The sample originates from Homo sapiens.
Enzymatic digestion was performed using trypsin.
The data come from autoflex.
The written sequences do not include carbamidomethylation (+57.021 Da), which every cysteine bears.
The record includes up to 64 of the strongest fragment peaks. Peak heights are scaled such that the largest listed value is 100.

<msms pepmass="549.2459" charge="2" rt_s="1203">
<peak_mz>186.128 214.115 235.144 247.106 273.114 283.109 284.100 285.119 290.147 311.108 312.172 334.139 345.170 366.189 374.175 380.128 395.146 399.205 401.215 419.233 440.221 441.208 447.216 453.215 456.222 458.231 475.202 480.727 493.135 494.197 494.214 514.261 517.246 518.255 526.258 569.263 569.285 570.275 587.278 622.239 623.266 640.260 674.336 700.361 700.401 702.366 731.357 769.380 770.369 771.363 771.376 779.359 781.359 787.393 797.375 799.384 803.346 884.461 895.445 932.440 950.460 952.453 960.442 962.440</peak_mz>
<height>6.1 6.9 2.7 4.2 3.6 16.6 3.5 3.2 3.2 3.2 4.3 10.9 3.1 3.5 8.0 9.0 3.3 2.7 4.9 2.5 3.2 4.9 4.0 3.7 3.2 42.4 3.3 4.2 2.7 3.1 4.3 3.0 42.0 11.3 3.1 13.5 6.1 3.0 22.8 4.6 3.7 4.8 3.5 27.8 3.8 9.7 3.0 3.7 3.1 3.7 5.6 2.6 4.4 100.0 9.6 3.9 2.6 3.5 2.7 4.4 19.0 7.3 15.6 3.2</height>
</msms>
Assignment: M[+15.9949]YSIEPADR 99%
Chemical formula: C46H72N12O17S | Precursor error: -7.9 ppm | Explained intensity: 55% | Protein match: Ubiquitin-like modifier-activating enzyme 6 (UBA6, A0AVT1) | Observed mass: 1096.477 Da | Residues whose order the peaks leave open: P6-A7, D8-R9
Fragment annotation: 787.393 y7 | 458.231 y4 | 700.361 y6 | 587.278 y5 | 950.460 y8 | 283.109 a2 | 569.263 y5-H2O | 334.139 b3-CH4SO | 380.128 b3-H2O | 441.208 y4-NH3 | 640.260 b5 | 932.440 y8-H2O | 247.106 b2-CH4SO | 769.380 y7-H2O | 273.114 y2-NH3 | 290.147 y2 | 311.108 b2 | 440.221 y4-H2O | 770.369 y7-NH3